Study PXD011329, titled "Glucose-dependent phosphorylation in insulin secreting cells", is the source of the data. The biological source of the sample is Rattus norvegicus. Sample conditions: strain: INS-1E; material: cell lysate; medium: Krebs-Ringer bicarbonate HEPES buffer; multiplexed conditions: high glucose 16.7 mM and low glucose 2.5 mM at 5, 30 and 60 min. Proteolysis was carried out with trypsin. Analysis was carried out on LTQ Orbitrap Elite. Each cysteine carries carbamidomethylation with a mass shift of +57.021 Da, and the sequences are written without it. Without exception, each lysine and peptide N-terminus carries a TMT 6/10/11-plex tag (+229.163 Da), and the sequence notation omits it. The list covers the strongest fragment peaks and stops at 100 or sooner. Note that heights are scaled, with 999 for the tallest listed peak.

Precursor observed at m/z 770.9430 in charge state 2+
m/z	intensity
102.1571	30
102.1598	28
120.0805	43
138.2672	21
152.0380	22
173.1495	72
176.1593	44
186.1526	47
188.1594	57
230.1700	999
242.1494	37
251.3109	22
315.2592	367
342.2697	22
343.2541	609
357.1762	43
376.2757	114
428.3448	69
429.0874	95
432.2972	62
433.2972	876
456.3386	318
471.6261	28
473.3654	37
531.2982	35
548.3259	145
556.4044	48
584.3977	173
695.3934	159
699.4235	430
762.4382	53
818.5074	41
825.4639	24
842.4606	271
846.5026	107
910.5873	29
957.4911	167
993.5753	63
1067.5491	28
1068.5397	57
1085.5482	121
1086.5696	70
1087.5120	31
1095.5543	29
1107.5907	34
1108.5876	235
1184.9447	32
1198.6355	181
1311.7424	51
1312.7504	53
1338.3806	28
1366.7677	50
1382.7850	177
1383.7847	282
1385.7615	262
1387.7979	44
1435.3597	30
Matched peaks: 230.1700 intact tag; 315.2592 a1; 343.2541 b1; 376.2757 y1; 428.3448 a2; 433.2972 y2; 456.3386 b2; 762.4382 precursor-NH3²⁺; 1067.5491 y8-H2O; 1085.5482 y8; 1108.5876 b8; 1198.6355 y9
Potential peptides:
1) LLDPPDPMGK | 90%
PTMs: only the fixed ones | Formula: C64[13C]8H119N13[15N]2O19S | Precursor mass error: -1.4 ppm | Explained intensity: 52% | Backbone bonds with an ion: 4 of 9 | Stretches of unproven order: D3-M8